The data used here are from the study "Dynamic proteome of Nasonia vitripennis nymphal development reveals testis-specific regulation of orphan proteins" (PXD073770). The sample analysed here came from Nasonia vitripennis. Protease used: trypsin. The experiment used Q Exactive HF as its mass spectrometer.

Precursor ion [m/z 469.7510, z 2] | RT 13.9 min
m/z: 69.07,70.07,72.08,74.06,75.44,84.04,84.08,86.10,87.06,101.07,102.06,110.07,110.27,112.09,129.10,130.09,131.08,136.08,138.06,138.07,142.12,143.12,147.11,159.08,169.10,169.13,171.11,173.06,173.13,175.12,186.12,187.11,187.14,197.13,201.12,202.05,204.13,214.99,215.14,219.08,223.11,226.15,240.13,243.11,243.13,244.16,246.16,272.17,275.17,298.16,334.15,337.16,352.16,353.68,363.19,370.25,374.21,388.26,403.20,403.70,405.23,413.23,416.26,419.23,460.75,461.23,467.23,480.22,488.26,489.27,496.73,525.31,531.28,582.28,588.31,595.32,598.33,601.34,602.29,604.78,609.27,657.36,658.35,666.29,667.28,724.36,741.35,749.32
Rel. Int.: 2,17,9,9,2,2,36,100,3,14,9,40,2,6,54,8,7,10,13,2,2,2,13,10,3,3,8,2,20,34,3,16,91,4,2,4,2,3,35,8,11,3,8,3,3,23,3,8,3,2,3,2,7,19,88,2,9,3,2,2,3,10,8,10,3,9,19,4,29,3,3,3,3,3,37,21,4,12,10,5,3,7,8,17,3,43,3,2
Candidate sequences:
  TLEKYER	98%
Modified residues: none
Elemental formula: C41H67N11O14
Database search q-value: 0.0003
Observed mass: 937.487 Da
Labelled peaks: a1 (74.06), E-H2O immonium (84.04), K-NH3 immonium (84.08), L/I immonium (86.10), E immonium (102.06), R-NH3 immonium (112.09), Y immonium (136.08), y1 (175.12), a2 (187.14), b2-H2O (197.13), b2 (215.14), y4 2+ (298.16), y5-H2O 2+ (353.68), y6 2+ (419.23), prec-H2O 2+ (460.75), y3 (467.23), y4 (595.32), y5 (724.36)
Likely interfering peptide: DVHGDLQR (2+, m/z 470.24): b3 (352.16), y3 (416.26), y4 (531.28), y5 (588.31)